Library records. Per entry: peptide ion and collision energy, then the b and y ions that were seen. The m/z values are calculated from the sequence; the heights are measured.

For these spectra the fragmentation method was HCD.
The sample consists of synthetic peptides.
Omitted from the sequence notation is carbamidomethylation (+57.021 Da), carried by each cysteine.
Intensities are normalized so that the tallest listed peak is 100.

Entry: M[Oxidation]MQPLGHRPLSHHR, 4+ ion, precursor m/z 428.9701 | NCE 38
<peaks>
{156.593, 5.0} (y(2)^2+)
{175.119, 82.0} (y(1))
{225.122, 6.0} (y(3)^2+)
{268.638, 3.0} (y(4)^2+)
{279.083, 6.0} (b(2))
{312.178, 32.0} (y(2))
{347.193, 4.0} (y(8)^3+)
{366.201, 7.0} (y(9)^3+)
{373.706, 6.0} (y(6)^2+)
{393.204, 2.0} (b(10)^3+)
{403.895, 3.0} (y(10)^3+)
{407.142, 6.0} (b(3))
{436.246, 2.0} (y(11)^3+)
{449.237, 13.0} (y(3))
{451.757, 9.0} (y(7)^2+)
{513.587, 2.0} (b(13)^3+)
{520.286, 23.0} (y(8)^2+)
{536.269, 18.0} (y(4))
{548.797, 100.0} (y(9)^2+)
{605.339, 55.0} (y(10)^2+)
{649.353, 5.0} (y(5))
{653.866, 19.0} (y(11)^2+)
{746.406, 45.0} (y(6))
</peaks>

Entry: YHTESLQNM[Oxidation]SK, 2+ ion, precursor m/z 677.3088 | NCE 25
<peaks>
{301.130, 100.0} (b(2))
{402.177, 15.0} (b(3))
{495.223, 5.0} (y(4))
{531.220, 5.0} (b(4))
{595.777, 35.0} (y(10)^2+)
{623.282, 5.0} (y(5))
{823.398, 10.0} (y(7))
{952.440, 15.0} (y(8))
{1053.488, 70.0} (y(9))
</peaks>

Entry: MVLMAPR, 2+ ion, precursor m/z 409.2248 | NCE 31
<peaks>
{175.119, 11.0} (y(1))
{231.116, 19.0} (b(2))
{272.172, 9.0} (y(2))
{343.209, 16.0} (y(3))
{344.200, 4.0} (b(3))
{474.249, 41.0} (y(4))
{587.333, 100.0} (y(5))
{686.402, 15.0} (y(6))
</peaks>

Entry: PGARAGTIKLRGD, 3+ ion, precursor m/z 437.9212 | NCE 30
<peaks>
{134.045, 4.0} (y(1))
{155.081, 2.0} (b(2))
{294.677, 8.0} (y(5)^2+)
{306.167, 7.0} (b(7)^2+)
{347.167, 3.0} (y(3))
{351.219, 4.0} (y(6)^2+)
{362.709, 3.0} (b(8)^2+)
{426.756, 3.0} (b(9)^2+)
{460.251, 34.0} (y(4))
{510.278, 2.0} (b(6))
{543.823, 1.0} (y(10)^2+)
{579.341, 11.0} (y(11)^2+)
{588.346, 33.0} (y(5))
{607.852, 100.0} (y(12)^2+)
{611.326, 18.0} (b(7))
{701.430, 5.0} (y(6))
{724.410, 9.0} (b(8))
</peaks>